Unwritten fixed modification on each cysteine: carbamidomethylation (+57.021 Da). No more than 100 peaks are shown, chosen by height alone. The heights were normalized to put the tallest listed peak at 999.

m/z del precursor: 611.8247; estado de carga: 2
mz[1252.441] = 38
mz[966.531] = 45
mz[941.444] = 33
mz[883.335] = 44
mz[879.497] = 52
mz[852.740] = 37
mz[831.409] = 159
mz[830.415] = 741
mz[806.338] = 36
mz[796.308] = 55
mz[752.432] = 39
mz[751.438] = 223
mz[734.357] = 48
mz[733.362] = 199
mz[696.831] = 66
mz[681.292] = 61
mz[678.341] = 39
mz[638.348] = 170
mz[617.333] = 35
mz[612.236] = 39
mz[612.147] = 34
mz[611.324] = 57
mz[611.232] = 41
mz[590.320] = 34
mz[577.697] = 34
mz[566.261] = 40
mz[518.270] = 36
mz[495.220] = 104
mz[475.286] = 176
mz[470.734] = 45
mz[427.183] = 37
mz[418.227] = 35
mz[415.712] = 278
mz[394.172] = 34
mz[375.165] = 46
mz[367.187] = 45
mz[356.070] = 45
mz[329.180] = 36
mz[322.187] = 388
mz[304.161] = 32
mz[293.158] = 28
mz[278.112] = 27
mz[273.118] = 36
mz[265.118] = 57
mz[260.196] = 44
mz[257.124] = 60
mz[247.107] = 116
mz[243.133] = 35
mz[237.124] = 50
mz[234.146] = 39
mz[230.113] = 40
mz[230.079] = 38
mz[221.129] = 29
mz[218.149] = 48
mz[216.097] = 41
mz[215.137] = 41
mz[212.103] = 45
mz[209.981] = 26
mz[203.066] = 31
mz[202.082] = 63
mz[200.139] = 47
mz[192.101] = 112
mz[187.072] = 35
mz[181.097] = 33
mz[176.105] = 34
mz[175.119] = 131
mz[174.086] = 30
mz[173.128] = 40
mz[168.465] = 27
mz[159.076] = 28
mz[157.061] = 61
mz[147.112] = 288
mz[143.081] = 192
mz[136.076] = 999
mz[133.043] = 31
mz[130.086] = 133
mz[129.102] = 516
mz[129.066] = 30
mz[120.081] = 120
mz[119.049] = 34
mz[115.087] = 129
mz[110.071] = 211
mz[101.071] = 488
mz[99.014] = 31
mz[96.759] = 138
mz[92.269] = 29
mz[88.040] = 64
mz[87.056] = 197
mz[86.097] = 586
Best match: AANSQLYSQIK
How sure: 99%
Other candidates: -
Modifications: none
Elemental formula: C53H87N15O18
Calculated mass: 1221.6354 Da
Share of listed intensity explained: 46%
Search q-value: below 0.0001
Protein: THO complex subunit 2 (TRIADDRAFT_56575, B3RYJ0)
Location: 413-423
Residues the ladder does not order: S8-Q9
Peaks accounted for: 86.097 immonium L/I; 87.056 immonium N; 101.071 immonium Q; 115.087 a2; 129.102 y1-H2O; 130.086 y1-NH3; 136.076 immonium Y; 143.081 b2; 147.112 y1; 257.124 b3; 260.196 y2; 273.118 int. ANS; 329.180 int. SQL; 475.286 y4; 638.348 y5; 751.438 y6; 879.497 y7; 966.531 y8

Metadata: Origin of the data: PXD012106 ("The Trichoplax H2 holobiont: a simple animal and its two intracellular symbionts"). The sample material stems from Trichoplax sp. H2. The protease used was trypsin. The peptide ions were fragmented by HCD; the mass spectrometer was Q Exactive.